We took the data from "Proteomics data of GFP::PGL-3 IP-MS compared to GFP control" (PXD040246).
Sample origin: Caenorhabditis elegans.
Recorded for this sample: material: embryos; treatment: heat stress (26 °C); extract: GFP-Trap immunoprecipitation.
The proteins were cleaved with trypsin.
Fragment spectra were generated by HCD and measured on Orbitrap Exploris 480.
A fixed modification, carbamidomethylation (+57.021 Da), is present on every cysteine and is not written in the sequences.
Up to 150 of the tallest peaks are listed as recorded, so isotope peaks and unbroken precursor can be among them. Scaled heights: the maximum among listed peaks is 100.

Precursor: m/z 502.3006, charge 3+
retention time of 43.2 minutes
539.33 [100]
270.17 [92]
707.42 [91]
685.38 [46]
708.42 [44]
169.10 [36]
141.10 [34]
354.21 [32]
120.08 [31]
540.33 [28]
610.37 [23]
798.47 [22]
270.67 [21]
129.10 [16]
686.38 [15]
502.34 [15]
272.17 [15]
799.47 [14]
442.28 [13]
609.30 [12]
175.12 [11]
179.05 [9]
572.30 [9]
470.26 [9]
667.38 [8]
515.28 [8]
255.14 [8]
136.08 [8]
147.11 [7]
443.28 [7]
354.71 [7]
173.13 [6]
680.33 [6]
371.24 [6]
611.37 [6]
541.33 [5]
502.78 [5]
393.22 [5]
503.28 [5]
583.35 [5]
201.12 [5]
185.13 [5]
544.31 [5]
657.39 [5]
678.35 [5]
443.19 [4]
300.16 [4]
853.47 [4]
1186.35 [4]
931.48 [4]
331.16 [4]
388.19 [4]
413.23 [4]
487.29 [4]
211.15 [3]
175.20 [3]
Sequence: SKDALLGIPAPAVPR
Match confidence: 95%
Alternative assignments: n/a
PTMs: none; Theoretical neutral mass: 1503.8773 Da; Intensity explained: 79%; Source protein: Microtubule-associated protein futsch (maph-1.2, A9UJN7); Position in protein: 221-235; Protein's organism: Caenorhabditis elegans; Neutral mass: 1503.880 Da; Order taken from the database: S1-D3, A4-L5, L6-G7
Peak assignments: {"141.10": "internal PA-28", "169.10": "internal PA", "175.12": "y1", "185.13": "internal AL", "211.15": "internal IP", "255.14": "y2-17", "270.17": "y5^2+", "270.67": "y5^2+ iso1", "272.17": "y2", "300.16": "internal DAL", "331.16": "b3", "354.21": "y7^2+", "354.71": "y7^2+ iso1", "371.24": "y3", "442.28": "y4", "443.28": "y4 iso1", "487.29": "a5", "515.28": "b5", "539.33": "y5", "540.33": "y5 iso1", "610.37": "y6", "611.37": "y6 iso1", "657.39": "a7", "667.38": "b7-18", "685.38": "b7", "686.38": "b7 iso1", "707.42": "y7", "708.42": "y7 iso1", "798.47": "b8", "799.47": "b8 iso1"}